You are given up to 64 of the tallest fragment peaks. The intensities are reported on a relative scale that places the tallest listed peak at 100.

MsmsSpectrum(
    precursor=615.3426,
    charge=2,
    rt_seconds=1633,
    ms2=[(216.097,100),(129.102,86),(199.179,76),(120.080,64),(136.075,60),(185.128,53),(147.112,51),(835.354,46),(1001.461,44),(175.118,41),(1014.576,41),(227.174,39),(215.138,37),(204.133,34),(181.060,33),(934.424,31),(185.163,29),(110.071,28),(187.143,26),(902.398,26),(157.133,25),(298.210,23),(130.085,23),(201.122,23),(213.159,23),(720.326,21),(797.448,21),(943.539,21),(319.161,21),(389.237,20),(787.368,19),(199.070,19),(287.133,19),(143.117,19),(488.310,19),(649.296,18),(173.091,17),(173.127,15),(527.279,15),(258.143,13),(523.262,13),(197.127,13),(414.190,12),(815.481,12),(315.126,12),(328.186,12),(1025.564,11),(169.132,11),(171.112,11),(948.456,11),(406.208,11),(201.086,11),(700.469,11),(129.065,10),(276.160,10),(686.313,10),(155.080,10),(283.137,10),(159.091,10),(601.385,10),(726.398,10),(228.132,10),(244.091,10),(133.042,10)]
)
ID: SQAGADVIVLEK
Match probability: 99%
Mods: none; Precursor error: +3.5 ppm; Intensity explained: 29%; Bond coverage: 7 of 11; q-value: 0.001; Precursor neutral mass: 1228.671 Da
Peaks accounted for:
y1-H2O: 129.102
y1-NH3: 130.085
y1: 147.112
b2-NH3: 199.070
b2: 216.097
internal GAD: 244.091
y2-H2O: 258.143
b3: 287.133
internal AGAD: 315.126
internal DVI: 328.186
y3: 389.237
y4: 488.310
y5: 601.385
y7: 815.481
y9: 943.539
y10: 1014.576

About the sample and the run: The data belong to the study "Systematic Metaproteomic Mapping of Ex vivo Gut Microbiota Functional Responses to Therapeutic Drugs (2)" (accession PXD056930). Experimental condition: organism: human gut metagenome; material: feces (ex vivo cultured gut microbiota). Proteins were digested with trypsin. Peptides were fragmented with HCD and the spectra were recorded on Orbitrap Exploris 480.